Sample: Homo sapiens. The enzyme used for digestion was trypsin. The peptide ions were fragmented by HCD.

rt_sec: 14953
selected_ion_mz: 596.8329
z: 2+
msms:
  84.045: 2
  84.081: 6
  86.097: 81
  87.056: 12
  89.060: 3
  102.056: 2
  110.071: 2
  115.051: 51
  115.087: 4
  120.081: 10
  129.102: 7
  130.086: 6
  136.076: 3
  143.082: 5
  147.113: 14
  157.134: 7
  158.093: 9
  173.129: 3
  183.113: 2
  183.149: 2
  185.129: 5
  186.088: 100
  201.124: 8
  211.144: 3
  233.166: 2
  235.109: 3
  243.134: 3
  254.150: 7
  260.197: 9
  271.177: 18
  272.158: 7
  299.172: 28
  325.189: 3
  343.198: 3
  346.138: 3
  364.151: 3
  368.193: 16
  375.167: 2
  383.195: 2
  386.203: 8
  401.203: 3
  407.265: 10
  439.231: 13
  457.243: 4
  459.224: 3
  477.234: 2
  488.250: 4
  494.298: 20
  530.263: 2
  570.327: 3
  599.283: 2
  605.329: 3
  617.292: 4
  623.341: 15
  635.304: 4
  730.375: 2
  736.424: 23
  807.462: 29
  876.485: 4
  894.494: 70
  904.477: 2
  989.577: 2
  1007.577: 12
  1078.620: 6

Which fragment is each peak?
84.045 -> imm. E-H2O; 84.081 -> imm. K-NH3; 86.097 -> imm. L/I; 87.056 -> a1; 102.056 -> imm. E; 115.051 -> b1; 120.081 -> imm. F; 129.102 -> y1-H2O; 130.086 -> y1-NH3; 147.113 -> y1; 157.134 -> internal AL-CO; 158.093 -> a2; 173.129 -> internal LS-CO; 183.113 -> internal LS-H2O; 185.129 -> internal AL; 186.088 -> b2; 201.124 -> internal LS; 235.109 -> internal SF; 243.134 -> internal LE; 260.197 -> y2; 271.177 -> a3; 299.172 -> b3; 343.198 -> internal ALSA; 346.138 -> internal ESF-H2O; 364.151 -> internal ESF; 368.193 -> b4-H2O; 386.203 -> b4; 401.203 -> internal SALE; 407.265 -> y3; 439.231 -> b5-H2O; 457.243 -> b5; 477.234 -> internal LESF; 494.298 -> y4; 570.327 -> b6; 605.329 -> y5-H2O; 623.341 -> y5; 736.424 -> y6; 807.462 -> y7; 876.485 -> y8-H2O; 894.494 -> y8; 989.577 -> y9-H2O; 1007.577 -> y9; 1078.620 -> y10

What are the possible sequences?
1. [Carbamyl]-AALSALESFLK | 0.99